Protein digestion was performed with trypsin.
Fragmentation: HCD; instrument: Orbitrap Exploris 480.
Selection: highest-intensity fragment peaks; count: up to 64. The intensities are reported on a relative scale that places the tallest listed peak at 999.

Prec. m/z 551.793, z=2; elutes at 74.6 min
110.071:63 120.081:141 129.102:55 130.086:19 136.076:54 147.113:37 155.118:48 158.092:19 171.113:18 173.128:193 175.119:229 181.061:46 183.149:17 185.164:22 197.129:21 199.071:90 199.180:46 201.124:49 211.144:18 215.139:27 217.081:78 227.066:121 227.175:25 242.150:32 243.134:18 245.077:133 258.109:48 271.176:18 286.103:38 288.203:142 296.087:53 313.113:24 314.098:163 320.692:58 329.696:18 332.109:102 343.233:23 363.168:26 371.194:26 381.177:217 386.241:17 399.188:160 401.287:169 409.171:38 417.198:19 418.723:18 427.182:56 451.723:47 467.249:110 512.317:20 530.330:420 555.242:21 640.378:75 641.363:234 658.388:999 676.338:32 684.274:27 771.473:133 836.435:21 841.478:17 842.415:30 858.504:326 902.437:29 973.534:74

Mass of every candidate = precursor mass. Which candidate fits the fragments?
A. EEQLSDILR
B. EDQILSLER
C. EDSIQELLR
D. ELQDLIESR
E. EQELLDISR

Which one? C, EDSIQELLR. The b and y ions that match come to 4 for A, 4 for B, 12 for C, 4 for D and 3 for E.

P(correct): 0.99
Annotation: 158.092 y1-NH3 | 173.128 internal SI-CO | 175.119 y1 | 199.180 internal LL-CO | 201.124 internal SI | 215.139 internal EL-CO | 217.081 a2 | 227.066 b2-H2O | 227.175 internal LL | 242.150 internal IQ | 243.134 internal EL | 245.077 b2 | 258.109 internal QE | 271.176 y2-NH3 | 288.203 y2 | 314.098 b3-H2O | 320.692 y5-H2O++ | 329.696 y5++ | 332.109 b3 | 371.194 internal IQE | 386.241 y6++ | 401.287 y3 | 427.182 b4-H2O | 512.317 y4-H2O | 530.330 y4 | 555.242 b5-H2O | 640.378 y5-H2O | 641.363 y5-NH3 | 658.388 y5 | 771.473 y6 | 841.478 y7-NH3 | 858.504 y7 | 973.534 y8